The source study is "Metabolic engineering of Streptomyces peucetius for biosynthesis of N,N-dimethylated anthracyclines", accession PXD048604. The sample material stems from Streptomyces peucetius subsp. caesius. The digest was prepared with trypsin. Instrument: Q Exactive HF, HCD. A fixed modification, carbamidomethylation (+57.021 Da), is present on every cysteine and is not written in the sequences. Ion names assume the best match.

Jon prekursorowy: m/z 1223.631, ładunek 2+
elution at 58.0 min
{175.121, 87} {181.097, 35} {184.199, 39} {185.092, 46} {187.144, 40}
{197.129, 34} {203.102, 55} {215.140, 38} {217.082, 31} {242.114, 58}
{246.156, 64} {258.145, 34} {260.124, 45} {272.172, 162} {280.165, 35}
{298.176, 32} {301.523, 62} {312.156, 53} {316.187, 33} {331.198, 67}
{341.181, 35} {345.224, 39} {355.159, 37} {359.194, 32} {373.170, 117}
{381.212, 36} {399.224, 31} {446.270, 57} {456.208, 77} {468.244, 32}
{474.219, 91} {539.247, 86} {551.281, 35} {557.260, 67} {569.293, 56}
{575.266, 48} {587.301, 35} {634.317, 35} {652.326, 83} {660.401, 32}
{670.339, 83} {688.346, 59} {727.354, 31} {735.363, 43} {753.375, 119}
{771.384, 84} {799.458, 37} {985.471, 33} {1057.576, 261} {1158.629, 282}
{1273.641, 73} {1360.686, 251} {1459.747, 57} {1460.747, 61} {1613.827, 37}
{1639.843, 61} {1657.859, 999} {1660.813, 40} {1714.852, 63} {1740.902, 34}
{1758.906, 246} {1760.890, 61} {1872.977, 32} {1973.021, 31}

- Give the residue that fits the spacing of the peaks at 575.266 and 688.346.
  The interval measures 113.080 and matches leucine or isoleucine (L/I), residue mass 113.084.

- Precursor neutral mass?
  Computed: 2445.247 Da. Method: (m/z − 1.00728) × 2.

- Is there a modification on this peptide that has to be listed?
  The answer is no.

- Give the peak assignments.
  1657.859 [y_16], 1158.629 [y_11], 1057.576 [y_10], 1360.686 [y_13], 1758.906 [y_17], 373.170 [TGVD internal], 474.219 [b_5], 175.121 [y_1], 771.384 [b_8-H2O], 670.339 [b_7-H2O], 456.208 [b_5-H2O], 1273.641 [y_12], 331.198 [a_4], 557.260 [b_6-H2O], 246.156 [y_2], 1460.747 [y_14 isotope], 1639.843 [y_16-H2O], 688.346 [b_7], 242.114 [b_3-H2O], 446.270 [y_4], 1459.747 [y_14], 203.102 [b_2], 575.266 [b_6], 185.092 [b_2-H2O], 260.124 [b_3], 187.144 [TL-CO internal], 345.224 [y_3], 215.140 [TL internal], 341.181 [b_4-H2O], 280.165 [PTV-H2O internal], 1740.902 [y_17-H2O], 197.129 [TL-H2O internal], 258.145 [TGV internal], 316.187 [TLT internal], 359.194 [b_4], 660.401 [y_6], 298.176 [PTV internal], 1973.021 [y_19], 217.082 [DT internal], 399.224 [TPTV internal]

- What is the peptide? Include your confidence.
    TTGVDTLTPTVSDTPGGWTLTVAR (confidence 99%)

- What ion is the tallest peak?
  That peak, m/z 1657.859, is y_16: the last 16 residues (PTVSDTPGGWTLTVAR), charge 1+.